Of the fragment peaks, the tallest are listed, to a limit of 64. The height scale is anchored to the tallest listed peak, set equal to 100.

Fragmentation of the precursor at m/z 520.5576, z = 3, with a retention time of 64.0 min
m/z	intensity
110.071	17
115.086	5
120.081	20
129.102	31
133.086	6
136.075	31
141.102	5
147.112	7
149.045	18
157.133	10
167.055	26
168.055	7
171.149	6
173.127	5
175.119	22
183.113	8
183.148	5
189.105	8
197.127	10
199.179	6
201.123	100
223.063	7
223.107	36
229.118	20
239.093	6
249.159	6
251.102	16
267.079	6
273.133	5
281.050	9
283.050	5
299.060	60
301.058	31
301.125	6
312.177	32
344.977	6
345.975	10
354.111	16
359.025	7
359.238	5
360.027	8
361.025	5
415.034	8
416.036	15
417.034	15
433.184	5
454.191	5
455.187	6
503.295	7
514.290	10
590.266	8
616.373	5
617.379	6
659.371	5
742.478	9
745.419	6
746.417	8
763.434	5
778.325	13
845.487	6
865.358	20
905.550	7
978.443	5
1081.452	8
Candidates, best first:
1) DLSYCLSGMYDHR 99%
Modified residues: none
Formula: C66H98N18O22S2
Calculated mass: 1558.6544 Da
Precursor mass error: -2.2 ppm
Share of listed intensity explained: 35%
Bond coverage: 8 of 12
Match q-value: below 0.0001
Protein's organism: Homo sapiens
Neutral mass: 1558.651 Da
Order not shown by the fragments: D1-L2, S3-Y4, G8-M9, Y10-D11
Peak annotations:
110.071	17	H immonium
115.086	5	n/a
120.081	20	n/a
129.102	31	n/a
133.086	6	n/a
136.075	31	Y immonium
141.102	5	n/a
147.112	7	n/a
149.045	18	n/a
157.133	10	n/a
167.055	26	n/a
168.055	7	n/a
171.149	6	n/a
173.127	5	n/a
175.119	22	y1
183.113	8	n/a
183.148	5	n/a
189.105	8	n/a
197.127	10	n/a
199.179	6	n/a
201.123	100	a2
223.063	7	n/a
223.107	36	n/a
229.118	20	b2
239.093	6	n/a
249.159	6	n/a
251.102	16	n/a
267.079	6	n/a
273.133	5	n/a
281.050	9	n/a
283.050	5	n/a
299.060	60	n/a
301.058	31	n/a
301.125	6	n/a
312.177	32	y2
344.977	6	n/a
345.975	10	n/a
354.111	16	SYC internal
359.025	7	n/a
359.238	5	n/a
360.027	8	n/a
361.025	5	n/a
415.034	8	n/a
416.036	15	n/a
417.034	15	n/a
433.184	5	y7++
454.191	5	n/a
455.187	6	n/a
503.295	7	n/a
514.290	10	n/a
590.266	8	y4
616.373	5	n/a
617.379	6	n/a
659.371	5	n/a
742.478	9	n/a
745.419	6	n/a
746.417	8	n/a
763.434	5	n/a
778.325	13	y6
845.487	6	n/a
865.358	20	y7
905.550	7	n/a
978.443	5	y8
1081.452	8	y9

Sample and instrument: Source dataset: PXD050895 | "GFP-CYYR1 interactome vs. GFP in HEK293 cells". The sample comes from Homo sapiens. Experimental condition: strain: HEK293; material: cell lysate; extract: GFP-Trap affinity pull-down. Digestion was done with trypsin. The fragmentation method was HCD, and the measurements were made on Q Exactive HF-X.